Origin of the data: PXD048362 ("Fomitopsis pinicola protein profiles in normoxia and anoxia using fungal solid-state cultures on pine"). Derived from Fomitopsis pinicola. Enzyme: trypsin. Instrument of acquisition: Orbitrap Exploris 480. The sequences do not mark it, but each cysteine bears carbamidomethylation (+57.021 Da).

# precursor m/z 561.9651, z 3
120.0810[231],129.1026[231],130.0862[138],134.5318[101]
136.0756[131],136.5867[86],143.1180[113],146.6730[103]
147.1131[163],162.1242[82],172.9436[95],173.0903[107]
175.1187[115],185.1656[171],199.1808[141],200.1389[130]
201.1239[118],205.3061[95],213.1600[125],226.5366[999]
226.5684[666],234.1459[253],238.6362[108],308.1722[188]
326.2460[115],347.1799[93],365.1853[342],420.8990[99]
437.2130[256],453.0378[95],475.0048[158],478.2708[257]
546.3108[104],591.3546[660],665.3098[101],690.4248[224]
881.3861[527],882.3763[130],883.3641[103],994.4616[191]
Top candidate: AVHEPMTDLVILMSK
Confidence in the match: 0.99
Theoretical neutral mass: 1682.8735 Da
Precursor error: -0.0 ppm
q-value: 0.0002
Neutral mass: 1682.873 Da
Fragment annotation: 147.1131 (y1 +K) | 234.1459 (y2 +S) | 365.1853 (y3 +M) | 478.2708 (y4 +L) | 591.3546 (y5 +I) | 690.4248 (y6 +V) | 308.1722 (b3 +AVH) | 437.2130 (b4 +E) | 665.3098 (b6 +PM) | 881.3861 (b8 +TD) | 994.4616 (b9 +L) | 129.1026 (y1-H2O) | 130.0862 (y1-NH3) | 347.1799 (y3-H2O) | 143.1180 (a2) | 185.1656 (int LV-CO) | 213.1600 (int LV) | 326.2460 (int LVI)